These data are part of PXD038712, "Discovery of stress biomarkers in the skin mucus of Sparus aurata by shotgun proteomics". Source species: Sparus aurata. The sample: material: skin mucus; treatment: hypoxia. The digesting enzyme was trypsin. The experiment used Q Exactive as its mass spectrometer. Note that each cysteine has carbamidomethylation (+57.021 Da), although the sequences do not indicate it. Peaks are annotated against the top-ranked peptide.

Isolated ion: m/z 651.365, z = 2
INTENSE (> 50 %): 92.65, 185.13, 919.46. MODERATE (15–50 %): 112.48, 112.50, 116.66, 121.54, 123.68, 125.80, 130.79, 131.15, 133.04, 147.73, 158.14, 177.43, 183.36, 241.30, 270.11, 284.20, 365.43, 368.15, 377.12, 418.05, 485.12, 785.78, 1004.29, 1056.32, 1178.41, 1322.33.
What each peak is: b2 at 185.13; b3 at 284.20; y9 at 919.46
Top candidate: IAVVGPGANNVYK (90%)
Mods: none | Chemical formula: C59H96N16O17 | Theoretical neutral mass: 1300.7139 Da | Matched intensity: 22% | Bonds covered: 3 of 12 | Organism: Sparus aurata | Observed mass: 1300.715 Da | Residues whose order the peaks leave open: I1-A2, G5-K13